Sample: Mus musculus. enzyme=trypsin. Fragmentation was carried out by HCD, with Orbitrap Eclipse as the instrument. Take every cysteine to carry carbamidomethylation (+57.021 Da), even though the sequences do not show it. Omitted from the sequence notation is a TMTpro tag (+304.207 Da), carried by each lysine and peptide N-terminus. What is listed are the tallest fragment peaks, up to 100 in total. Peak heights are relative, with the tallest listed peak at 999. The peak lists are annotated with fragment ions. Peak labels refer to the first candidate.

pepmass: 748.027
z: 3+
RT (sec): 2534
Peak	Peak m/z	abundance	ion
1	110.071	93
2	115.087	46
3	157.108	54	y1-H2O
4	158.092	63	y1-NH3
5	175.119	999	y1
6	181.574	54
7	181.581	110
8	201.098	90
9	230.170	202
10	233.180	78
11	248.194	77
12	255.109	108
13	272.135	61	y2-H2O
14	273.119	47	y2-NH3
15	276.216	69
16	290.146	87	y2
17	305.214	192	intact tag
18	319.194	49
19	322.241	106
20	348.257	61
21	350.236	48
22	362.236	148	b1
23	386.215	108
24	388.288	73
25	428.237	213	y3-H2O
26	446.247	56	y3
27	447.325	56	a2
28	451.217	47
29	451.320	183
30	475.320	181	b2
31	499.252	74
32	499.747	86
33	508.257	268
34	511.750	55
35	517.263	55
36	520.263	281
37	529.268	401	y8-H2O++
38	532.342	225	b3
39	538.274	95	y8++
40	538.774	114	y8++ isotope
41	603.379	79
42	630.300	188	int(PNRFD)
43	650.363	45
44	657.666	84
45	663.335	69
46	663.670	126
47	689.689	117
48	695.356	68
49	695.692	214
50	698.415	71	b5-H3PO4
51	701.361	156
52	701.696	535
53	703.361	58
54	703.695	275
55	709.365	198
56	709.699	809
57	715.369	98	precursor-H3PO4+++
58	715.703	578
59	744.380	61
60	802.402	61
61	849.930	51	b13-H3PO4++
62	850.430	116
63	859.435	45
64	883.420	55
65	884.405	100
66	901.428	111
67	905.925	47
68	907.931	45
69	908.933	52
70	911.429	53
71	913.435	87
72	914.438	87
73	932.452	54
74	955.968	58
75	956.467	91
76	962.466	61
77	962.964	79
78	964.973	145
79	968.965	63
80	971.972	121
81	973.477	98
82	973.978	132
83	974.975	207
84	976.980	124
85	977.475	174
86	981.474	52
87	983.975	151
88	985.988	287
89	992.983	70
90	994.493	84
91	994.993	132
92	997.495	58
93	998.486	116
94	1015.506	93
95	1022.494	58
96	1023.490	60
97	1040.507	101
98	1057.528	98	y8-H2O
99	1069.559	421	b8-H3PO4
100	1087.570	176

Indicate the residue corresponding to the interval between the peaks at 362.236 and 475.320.
The gap equals 113.084 and corresponds to leucine or isoleucine (L/I), which has a residue mass of 113.084.

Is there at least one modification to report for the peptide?
Yes, modified as follows: phosphorylation on S5.

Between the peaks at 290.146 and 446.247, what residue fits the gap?
The spacing comes out at 156.101. That corresponds to arginine (R), residue mass 156.101.

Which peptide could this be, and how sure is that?
GLGPS[Phospho]QQDPNRFDRDR, probability 99%